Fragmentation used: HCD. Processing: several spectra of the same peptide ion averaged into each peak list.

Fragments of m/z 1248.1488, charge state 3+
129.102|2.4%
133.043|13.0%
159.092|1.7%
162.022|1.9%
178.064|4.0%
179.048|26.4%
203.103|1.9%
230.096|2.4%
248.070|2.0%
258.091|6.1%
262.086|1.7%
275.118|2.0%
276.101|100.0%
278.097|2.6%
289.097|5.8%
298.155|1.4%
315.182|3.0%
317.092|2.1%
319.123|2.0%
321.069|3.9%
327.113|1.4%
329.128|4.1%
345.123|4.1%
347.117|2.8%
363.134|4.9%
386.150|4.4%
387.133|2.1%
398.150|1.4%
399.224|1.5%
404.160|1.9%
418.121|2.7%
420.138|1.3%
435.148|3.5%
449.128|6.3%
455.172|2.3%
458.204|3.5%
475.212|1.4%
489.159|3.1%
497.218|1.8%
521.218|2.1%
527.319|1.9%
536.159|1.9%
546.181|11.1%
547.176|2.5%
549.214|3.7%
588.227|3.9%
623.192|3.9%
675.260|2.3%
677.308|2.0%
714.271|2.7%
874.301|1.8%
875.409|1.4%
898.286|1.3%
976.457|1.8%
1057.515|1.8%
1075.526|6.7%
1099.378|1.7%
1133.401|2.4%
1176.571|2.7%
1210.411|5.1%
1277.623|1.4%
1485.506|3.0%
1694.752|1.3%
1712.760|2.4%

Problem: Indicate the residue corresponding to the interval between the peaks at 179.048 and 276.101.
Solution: Here the gap is 97.053, a match for proline (P) with its residue mass of 97.053.

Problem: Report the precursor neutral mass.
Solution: Mass (neutral) 3741.425 Da, computed as (m/z − 1.00728) × 3.

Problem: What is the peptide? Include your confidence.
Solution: TTC[Carbamidomethyl]WKPTTVTTC[Carbamidomethyl]SSTPC[Carbamidomethyl]C[Carbamidomethyl]QPAC[Carbamidomethyl]C[Carbamidomethyl]VSSC[Carbamidomethyl]C[Carbamidomethyl]QPC[Carbamidomethyl]
Assignment confidence: confident, 99%

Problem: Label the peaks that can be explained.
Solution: 133.043: imm. C(cam), 159.092: imm. W, 179.048: y1, 203.103: b2, 248.070: internal C[Carbamidomethyl]S, 258.091: y2-18, 262.086: internal TC[Carbamidomethyl], 276.101: y2, 289.097: internal C[Carbamidomethyl]Q, 315.182: internal WK, 319.123: internal C[Carbamidomethyl]W-28, 321.069: internal C[Carbamidomethyl]C[Carbamidomethyl], 329.128: internal PAC[Carbamidomethyl], 345.123: b3-18, 347.117: internal C[Carbamidomethyl]W, 363.134: b3, 386.150: y3-18, 387.133: y3-17, 399.224: internal PTTV, 404.160: y3, 418.121: internal PC[Carbamidomethyl]C[Carbamidomethyl], 420.138: internal C[Carbamidomethyl]C[Carbamidomethyl]V, 449.128: internal C[Carbamidomethyl]C[Carbamidomethyl]Q, 475.212: internal C[Carbamidomethyl]WK, 489.159: internal PAC[Carbamidomethyl]C[Carbamidomethyl], 521.218: a4, 536.159: internal SC[Carbamidomethyl]C[Carbamidomethyl]Q, 546.181: y4-18, 547.176: y4-18 isotope, 549.214: b4, 588.227: internal PAC[Carbamidomethyl]C[Carbamidomethyl]V, 675.260: internal PAC[Carbamidomethyl]C[Carbamidomethyl]VS, 677.308: b5, 714.271: internal PC[Carbamidomethyl]C[Carbamidomethyl]QPA, 875.409: b7, 898.286: y7, 976.457: b8, 1057.515: b9-18, 1075.526: b9, 1176.571: b10, 1277.623: b11, 1485.506: y12, 1694.752: b15-18, 1712.760: b15

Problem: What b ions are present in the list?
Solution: b2, b3, b4, b5, b7, b8, b9, b10, b11 and b15.

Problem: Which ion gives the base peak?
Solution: Ion y2 is the peak at m/z 276.101: the last 2 residues (PC), charge 1+.